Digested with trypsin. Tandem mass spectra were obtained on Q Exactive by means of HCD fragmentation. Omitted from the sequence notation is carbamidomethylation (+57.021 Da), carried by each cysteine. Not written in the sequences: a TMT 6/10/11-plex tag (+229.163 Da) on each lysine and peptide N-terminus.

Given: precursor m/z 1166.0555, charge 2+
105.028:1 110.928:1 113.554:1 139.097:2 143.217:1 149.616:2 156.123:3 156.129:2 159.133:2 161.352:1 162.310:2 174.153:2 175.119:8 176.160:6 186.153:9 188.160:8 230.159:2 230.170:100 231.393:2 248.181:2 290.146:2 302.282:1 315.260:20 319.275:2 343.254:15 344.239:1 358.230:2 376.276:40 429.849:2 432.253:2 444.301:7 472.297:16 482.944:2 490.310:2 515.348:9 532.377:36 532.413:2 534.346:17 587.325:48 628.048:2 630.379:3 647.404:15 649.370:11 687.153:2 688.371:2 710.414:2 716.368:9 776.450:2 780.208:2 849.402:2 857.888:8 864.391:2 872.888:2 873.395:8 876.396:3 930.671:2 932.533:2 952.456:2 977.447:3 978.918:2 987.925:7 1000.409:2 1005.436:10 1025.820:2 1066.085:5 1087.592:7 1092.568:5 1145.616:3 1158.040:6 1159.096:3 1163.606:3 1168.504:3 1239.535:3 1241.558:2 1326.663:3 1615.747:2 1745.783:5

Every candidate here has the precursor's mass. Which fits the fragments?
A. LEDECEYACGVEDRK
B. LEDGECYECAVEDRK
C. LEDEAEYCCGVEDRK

Best fit: A
Matched b and y ions stand at 18 for A, 8 for B and 13 for C.

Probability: 99%
Fragment annotation: 376.28 (y1), 532.38 (y2), 647.40 (y3), 776.45 (y4), 932.53 (y6), 1092.57 (y7), 1163.61 (y8), 1326.66 (y9), 1615.75 (y11), 872.89 (y12^2+), 343.25 (b1), 472.30 (b2), 587.33 (b3), 716.37 (b4), 876.40 (b5), 1005.44 (b6), 1168.50 (b7), 1239.54 (b8), 515.35 (y2-NH3), 630.38 (y3-NH3), 864.39 (y12-NH3^2+), 315.26 (a1), 444.30 (a2), 688.37 (a4), 977.45 (a6), 230.17 (whole tag)